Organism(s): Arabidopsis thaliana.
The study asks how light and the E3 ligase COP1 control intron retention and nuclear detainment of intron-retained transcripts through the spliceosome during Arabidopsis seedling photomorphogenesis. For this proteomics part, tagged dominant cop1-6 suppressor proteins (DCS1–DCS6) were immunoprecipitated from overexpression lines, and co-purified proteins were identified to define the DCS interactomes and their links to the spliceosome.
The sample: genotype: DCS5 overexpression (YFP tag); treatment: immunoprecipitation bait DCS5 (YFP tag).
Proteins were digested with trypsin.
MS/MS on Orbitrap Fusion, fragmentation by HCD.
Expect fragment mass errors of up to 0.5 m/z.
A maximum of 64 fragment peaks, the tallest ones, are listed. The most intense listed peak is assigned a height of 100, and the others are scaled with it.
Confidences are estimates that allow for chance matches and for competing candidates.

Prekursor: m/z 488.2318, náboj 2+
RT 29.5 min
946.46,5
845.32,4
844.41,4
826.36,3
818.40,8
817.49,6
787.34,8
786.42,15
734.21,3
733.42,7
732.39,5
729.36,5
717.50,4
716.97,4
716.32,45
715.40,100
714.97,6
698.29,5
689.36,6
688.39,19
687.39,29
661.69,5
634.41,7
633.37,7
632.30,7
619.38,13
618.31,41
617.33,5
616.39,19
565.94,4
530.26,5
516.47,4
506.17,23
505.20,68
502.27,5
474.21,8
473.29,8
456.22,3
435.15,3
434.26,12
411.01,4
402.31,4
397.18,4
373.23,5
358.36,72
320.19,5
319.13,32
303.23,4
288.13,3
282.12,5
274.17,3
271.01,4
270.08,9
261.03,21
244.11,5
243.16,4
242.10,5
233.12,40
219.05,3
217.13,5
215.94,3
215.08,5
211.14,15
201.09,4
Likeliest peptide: MEPLADGSR 99%
Elemental formula: C39H66N12O15S
Calculated mass: 974.4491 Da
Error: -0.1 ppm
Matched intensity: 60%
Bonds covered: 6 of 8
What each peak is:
a2: 233.12
b2: 261.03
y3: 319.13
y7²⁺: 358.36
y4: 434.26
y4 iso1: 435.15
y5: 505.20
y5 iso1: 506.17
y6: 618.31
y6 iso1: 619.38
y7-NH3: 698.29
y7: 715.40
y7 iso1: 716.32
y8-H2O: 826.36
y8: 844.41